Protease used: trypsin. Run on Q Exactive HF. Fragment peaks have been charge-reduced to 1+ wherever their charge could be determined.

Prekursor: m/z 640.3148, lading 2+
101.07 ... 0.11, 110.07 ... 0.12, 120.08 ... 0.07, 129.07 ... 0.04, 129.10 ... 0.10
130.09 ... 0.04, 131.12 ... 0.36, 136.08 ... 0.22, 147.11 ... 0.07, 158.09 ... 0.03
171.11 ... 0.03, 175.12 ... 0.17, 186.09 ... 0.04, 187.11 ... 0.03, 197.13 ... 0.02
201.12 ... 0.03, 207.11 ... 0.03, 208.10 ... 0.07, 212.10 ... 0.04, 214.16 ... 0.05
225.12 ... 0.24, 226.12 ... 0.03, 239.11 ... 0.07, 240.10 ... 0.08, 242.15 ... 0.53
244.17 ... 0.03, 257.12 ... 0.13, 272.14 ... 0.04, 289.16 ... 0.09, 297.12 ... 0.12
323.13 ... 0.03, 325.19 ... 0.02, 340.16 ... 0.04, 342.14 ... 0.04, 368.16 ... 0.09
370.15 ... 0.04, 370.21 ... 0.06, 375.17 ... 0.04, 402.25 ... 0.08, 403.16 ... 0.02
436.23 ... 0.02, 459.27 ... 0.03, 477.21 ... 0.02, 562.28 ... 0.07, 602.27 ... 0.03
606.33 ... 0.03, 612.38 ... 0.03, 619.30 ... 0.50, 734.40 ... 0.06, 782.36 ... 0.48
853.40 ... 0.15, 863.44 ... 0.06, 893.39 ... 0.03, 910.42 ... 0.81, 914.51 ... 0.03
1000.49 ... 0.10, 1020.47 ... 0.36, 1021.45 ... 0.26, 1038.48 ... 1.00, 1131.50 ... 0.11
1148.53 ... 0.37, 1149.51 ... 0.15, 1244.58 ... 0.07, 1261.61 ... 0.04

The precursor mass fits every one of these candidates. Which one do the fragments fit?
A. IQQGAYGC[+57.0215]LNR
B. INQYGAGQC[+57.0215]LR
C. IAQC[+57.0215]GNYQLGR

Best fit: A
Count of matched b and y ions: 11 for A, 1 for B and 1 for C.

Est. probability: 0.99
Ions assigned: y1 (175.12); y2 (289.16); y3 (402.25); y4 (562.28); y5 (619.30); y6 (782.36); y7 (853.40); y8 (910.42); y9 (1038.48); b2 (242.15); b3 (370.21); y1-NH3 (158.09); y2-NH3 (272.14); y5-NH3 (602.27); y8-NH3 (893.39); y9-NH3 (1021.45); y10-NH3 (1149.51); b2-NH3 (225.12); a2 (214.16); int(GA) (129.07); int(QG) (186.09); int(QQ) (257.12); imm(Q) (101.07); imm(Y) (136.08)